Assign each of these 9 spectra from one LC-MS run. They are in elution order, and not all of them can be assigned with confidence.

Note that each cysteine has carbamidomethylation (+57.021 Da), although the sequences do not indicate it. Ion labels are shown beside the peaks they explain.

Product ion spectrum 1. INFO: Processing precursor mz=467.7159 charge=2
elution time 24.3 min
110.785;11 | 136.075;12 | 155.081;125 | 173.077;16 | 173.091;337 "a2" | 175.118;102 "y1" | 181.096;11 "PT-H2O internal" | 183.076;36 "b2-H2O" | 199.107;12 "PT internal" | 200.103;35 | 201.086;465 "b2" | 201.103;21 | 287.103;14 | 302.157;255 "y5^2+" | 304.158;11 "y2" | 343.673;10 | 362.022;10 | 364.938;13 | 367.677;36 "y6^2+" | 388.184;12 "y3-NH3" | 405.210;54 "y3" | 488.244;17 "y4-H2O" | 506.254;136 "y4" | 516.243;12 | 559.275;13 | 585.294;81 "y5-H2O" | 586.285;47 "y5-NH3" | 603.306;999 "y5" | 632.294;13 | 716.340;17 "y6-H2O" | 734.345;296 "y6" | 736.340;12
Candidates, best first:
1. AQ[+0.9840]MPTTER - 0.99
Precursor mass error: -5.7 ppm | Share of listed intensity explained: 90% | Protein's organism: Homo sapiens | Precursor neutral mass: 933.417 Da | Order not shown by the fragments: A1-Q2

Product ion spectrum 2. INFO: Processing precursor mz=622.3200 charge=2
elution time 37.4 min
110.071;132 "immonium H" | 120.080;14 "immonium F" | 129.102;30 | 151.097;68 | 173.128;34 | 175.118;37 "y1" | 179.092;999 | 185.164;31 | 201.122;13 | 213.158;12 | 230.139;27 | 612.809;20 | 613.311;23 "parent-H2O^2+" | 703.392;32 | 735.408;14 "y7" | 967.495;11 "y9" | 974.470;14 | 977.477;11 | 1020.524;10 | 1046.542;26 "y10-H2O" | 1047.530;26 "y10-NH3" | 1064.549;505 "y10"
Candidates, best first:
1. [+42.0106]-HPTMGSVFIGR - 0.90
Precursor mass error: +6.0 ppm | Share of listed intensity explained: 38% | Protein's organism: Homo sapiens | Precursor neutral mass: 1242.625 Da | Order not shown by the fragments: T3-M4, G5-G10

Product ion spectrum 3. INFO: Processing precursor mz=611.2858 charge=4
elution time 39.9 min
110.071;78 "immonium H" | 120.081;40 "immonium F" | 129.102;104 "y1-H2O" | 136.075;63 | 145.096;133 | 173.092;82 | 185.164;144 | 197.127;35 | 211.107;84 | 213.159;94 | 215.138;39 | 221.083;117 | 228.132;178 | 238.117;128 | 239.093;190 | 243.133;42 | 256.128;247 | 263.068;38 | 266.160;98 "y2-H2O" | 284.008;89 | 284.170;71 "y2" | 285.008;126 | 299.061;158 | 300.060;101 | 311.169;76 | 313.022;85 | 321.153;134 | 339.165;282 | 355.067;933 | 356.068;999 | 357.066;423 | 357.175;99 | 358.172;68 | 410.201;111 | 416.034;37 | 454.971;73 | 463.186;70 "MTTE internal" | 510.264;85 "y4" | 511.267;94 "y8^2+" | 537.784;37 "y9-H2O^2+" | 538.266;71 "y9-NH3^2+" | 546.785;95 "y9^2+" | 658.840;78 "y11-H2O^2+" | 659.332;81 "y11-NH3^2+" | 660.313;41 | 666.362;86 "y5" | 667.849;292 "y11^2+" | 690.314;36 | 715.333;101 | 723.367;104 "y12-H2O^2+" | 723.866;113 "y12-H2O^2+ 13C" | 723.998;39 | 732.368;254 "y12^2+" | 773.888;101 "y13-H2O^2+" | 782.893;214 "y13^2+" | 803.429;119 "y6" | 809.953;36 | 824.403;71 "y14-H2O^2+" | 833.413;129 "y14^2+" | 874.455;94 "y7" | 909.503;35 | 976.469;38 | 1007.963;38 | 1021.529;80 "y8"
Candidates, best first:
1. [+43.0058]-N[+0.9840]LTASDMTTELEAFAHRPEHK - 0.95
Precursor mass error: -5.7 ppm | Share of listed intensity explained: 32% | Protein's organism: Homo sapiens | Precursor neutral mass: 2441.114 Da | Order not shown by the fragments: N1-M7, L11-E12, P18-E19, H20-K21

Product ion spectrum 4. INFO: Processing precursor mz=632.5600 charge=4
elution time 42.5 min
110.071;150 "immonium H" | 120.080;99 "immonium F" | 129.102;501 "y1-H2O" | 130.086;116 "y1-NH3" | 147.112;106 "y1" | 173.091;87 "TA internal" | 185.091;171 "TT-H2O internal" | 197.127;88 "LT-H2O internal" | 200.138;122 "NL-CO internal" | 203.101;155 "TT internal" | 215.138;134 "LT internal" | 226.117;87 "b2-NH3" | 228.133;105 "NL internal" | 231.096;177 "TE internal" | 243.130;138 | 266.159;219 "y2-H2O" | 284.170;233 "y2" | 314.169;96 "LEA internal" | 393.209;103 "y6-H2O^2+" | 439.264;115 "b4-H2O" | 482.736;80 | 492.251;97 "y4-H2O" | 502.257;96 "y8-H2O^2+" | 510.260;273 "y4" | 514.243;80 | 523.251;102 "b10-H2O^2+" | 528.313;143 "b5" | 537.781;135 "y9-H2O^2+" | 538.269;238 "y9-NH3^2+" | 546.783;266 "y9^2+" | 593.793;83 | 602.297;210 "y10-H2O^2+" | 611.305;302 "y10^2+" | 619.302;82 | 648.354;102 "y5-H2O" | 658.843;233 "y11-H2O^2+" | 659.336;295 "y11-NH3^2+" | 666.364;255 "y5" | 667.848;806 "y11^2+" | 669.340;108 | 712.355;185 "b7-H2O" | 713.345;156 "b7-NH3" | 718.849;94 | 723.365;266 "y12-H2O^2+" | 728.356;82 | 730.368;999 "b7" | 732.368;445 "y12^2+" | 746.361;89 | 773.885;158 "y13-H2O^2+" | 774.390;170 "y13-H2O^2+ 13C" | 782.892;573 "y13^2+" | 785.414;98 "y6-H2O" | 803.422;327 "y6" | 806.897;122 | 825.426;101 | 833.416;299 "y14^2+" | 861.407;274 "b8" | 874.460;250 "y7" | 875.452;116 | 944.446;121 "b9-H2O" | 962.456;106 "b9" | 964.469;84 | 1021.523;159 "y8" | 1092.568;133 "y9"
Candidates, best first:
1. KNLTASDMTTELEAFAHRPEHK at M+1 - 0.90
Share of listed intensity explained: 90% | Protein's organism: Homo sapiens | Precursor neutral mass: 2526.211 Da (M+1 peak) | Order not shown by the fragments: K1-A5, S6-D7, P19-E20

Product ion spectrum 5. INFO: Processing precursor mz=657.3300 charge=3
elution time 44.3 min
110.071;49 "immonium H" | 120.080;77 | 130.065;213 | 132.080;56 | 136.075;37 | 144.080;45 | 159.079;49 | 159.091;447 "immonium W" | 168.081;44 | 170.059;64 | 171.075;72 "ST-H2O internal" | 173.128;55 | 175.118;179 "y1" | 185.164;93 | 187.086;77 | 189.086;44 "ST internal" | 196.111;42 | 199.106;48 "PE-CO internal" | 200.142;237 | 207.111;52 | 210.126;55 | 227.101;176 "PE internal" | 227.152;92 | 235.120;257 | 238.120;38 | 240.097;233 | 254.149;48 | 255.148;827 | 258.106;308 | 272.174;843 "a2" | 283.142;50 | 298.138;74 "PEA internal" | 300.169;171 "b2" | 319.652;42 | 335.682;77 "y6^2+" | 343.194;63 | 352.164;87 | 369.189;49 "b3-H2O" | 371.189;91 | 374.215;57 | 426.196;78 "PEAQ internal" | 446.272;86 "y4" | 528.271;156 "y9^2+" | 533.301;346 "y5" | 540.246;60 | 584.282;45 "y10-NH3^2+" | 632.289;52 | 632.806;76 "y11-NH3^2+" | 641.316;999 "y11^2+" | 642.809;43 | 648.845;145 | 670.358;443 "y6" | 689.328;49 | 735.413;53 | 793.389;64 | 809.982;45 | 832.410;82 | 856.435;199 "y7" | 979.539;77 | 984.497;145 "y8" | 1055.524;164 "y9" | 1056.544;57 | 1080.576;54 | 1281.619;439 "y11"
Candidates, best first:
1. WLSTSIPEAQWHSSLAR at M+1 - 0.90
Share of listed intensity explained: 56% | Protein's organism: Homo sapiens | Precursor neutral mass: 1968.968 Da (M+1 peak) | Order not shown by the fragments: W1-L2, S3-I6, P7-E8, S14-A16

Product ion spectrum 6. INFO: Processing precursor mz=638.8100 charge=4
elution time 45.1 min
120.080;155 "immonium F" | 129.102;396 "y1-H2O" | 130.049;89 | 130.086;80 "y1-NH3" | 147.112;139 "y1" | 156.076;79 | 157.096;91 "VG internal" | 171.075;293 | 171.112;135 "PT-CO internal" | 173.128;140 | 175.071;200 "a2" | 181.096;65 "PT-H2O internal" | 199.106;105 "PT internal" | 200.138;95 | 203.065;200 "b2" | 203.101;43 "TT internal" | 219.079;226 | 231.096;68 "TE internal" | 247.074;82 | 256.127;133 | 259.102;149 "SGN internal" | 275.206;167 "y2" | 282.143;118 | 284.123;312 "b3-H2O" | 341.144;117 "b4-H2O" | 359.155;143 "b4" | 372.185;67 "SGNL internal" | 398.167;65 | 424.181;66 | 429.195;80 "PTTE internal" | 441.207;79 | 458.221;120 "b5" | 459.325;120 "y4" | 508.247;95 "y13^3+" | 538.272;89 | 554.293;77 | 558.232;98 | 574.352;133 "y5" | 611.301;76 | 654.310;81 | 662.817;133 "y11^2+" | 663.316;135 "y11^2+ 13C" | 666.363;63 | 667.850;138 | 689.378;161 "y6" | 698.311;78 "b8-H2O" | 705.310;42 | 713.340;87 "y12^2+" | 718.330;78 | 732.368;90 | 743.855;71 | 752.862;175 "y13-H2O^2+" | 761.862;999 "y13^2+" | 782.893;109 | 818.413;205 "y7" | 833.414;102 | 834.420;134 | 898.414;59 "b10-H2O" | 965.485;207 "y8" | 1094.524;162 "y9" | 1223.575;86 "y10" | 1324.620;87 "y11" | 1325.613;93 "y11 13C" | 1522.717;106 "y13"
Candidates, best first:
1. DSVGVSGNLSLPTTEEFEDDAIKK at M+1 - 0.55
2. DSVGVSGN[+0.9840]LSLPTTEEFEDDAIKK - 0.35
Protein's organism: Homo sapiens | Precursor neutral mass: 2551.211 Da (M+1 peak)

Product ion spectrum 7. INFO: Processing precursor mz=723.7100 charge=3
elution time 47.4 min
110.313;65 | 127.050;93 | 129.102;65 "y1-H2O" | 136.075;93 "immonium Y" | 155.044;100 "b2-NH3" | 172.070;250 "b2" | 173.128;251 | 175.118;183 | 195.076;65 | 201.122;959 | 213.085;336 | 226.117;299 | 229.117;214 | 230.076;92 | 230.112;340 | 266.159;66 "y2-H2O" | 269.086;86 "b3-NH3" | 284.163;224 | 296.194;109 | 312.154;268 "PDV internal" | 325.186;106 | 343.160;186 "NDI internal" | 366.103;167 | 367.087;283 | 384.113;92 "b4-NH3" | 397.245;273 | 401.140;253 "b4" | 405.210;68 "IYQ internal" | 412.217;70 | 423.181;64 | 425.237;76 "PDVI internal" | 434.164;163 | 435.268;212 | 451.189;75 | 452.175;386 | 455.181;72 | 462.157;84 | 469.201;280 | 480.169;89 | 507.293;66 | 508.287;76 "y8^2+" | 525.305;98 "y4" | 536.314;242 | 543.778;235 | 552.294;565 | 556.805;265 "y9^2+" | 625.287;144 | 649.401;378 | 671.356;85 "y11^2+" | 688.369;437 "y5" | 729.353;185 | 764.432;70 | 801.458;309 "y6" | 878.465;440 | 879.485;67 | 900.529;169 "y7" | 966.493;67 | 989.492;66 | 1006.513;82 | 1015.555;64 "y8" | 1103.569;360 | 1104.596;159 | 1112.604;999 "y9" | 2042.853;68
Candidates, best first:
1. GNNDILSITQPDVIYQIHK at M+1 - 0.75
2. GNNDILSITQ[+0.9840]PDVIYQIHK - 0.10
Protein's organism: Homo sapiens | Precursor neutral mass: 2168.108 Da (M+1 peak)

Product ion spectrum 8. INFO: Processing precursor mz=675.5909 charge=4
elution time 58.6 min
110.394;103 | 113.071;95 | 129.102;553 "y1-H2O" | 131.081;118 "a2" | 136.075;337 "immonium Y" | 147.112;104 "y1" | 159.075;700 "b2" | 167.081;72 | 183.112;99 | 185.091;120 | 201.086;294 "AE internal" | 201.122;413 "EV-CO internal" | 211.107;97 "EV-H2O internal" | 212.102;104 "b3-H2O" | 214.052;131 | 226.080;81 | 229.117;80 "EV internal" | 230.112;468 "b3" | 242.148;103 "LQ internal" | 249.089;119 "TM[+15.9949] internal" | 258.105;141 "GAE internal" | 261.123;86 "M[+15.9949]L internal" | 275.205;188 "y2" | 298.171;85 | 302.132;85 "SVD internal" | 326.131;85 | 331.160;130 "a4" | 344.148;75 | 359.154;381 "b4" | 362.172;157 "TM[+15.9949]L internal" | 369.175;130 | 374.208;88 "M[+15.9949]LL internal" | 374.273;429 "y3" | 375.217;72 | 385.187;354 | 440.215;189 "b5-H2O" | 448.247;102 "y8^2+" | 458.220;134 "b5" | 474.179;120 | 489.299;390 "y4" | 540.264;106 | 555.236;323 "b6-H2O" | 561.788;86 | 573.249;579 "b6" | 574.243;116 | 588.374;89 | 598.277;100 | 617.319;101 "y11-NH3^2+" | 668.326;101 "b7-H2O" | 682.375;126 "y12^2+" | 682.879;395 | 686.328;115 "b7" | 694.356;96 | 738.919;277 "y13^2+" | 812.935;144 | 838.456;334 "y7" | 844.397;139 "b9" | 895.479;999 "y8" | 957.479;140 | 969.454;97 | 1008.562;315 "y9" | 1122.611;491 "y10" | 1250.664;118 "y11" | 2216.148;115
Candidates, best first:
1. TGAEVDITGMTM[+15.9949]LLQNLGYSVDVKK - 0.55
2. TGAEVDITGM[+15.9949]TMLLQNLGYSVDVKK - 0.40
Protein's organism: Homo sapiens | Precursor neutral mass: 2698.334 Da

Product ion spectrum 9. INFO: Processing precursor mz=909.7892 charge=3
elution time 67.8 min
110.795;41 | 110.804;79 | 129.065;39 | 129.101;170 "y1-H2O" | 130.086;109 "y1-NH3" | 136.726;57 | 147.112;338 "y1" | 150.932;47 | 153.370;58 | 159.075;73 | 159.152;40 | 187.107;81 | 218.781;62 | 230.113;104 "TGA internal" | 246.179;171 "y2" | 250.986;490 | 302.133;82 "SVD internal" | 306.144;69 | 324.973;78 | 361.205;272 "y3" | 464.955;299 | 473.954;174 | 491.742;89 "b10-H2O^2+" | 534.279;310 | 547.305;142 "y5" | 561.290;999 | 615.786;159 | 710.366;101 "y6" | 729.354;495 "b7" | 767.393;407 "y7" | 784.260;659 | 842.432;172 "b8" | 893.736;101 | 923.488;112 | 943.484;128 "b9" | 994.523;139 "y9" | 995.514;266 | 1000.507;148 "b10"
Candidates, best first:
1. RTGAEVDITGMTM[+15.9949]LLQNLGYSVDVK - 0.60
2. RTGAEVDITGM[+15.9949]TMLLQNLGYSVDVK - 0.30
Protein's organism: Homo sapiens | Precursor neutral mass: 2726.346 Da

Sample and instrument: The specimen is from Homo sapiens. Peptides were produced with trypsin as the protease. The experiment used HCD for fragmentation.